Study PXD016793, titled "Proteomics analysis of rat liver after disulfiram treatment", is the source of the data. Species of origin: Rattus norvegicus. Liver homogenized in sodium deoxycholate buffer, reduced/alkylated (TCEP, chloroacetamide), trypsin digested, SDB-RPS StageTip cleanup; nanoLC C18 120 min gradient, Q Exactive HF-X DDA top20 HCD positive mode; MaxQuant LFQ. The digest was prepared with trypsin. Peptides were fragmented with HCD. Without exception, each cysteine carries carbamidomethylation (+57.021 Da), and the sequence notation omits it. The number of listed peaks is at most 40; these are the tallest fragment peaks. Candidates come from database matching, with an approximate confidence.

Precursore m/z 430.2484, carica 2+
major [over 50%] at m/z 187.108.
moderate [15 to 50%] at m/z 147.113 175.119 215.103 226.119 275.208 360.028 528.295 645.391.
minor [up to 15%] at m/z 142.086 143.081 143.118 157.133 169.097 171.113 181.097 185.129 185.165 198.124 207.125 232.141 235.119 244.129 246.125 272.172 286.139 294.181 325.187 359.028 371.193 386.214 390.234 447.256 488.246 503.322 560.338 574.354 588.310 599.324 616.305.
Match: DVAALDKK - 99%
Chemical formula: C37H66N10O13 | Calculated monoisotopic mass: 858.4811 Da | Precursor error: +1.4 ppm | Share of listed intensity explained: 58% | Bond coverage: 6 of 7 | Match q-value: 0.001 | From protein: Glycogen phosphorylase, liver form (Pygl, P09811) | Observed mass: 858.482 Da | Termini: one end was not made by the enzyme | Residues whose order the peaks leave open: D1-V2
Peak annotations: 143.08 is internal AA, 143.12 is internal VA-CO, 147.11 is y_1, 157.13 is internal AL-CO, 171.11 is internal VA, 185.13 is internal AL, 187.11 is a_2, 215.10 is b_2, 244.13 is internal DK, 275.21 is y_2, 286.14 is b_3, 371.19 is internal AALD, 390.23 is y_3, 503.32 is y_4, 574.35 is y_5, 645.39 is y_6